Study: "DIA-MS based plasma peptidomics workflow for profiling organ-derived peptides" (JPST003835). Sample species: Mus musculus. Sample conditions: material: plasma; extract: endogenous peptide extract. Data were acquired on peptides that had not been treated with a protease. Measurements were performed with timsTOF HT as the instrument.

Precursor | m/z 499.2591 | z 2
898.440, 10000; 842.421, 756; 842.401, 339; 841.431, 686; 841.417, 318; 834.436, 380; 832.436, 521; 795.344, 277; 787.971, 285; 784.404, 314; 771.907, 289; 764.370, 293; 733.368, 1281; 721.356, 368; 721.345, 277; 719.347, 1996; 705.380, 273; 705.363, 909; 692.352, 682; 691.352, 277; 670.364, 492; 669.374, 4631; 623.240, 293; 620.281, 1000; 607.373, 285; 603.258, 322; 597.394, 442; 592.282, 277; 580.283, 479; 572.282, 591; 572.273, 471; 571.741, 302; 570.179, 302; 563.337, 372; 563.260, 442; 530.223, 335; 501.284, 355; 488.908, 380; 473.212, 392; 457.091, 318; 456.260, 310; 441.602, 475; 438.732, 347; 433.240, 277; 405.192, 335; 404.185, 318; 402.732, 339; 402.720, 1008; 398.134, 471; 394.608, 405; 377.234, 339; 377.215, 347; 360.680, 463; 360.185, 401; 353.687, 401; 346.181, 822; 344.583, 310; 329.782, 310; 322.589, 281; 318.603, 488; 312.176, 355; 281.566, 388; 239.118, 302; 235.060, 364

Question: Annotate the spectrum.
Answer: y8 at 898.440 | y5 at 669.374 | b7 at 719.347 | b6 at 572.282 | b8 at 832.436 | y7 at 841.417 | y6 at 784.404 | a7 at 691.352

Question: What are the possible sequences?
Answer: VGGDSRFIF 99%

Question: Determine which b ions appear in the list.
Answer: b6, b7 and b8.

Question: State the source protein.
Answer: Growth factor receptor-bound protein 7 (Grb7, Q03160), residues 172 to 180.

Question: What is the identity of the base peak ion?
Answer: Ion: y8. m/z: 898.440. Corresponds to the last 8 residues (GGDSRFIF), charge 1+.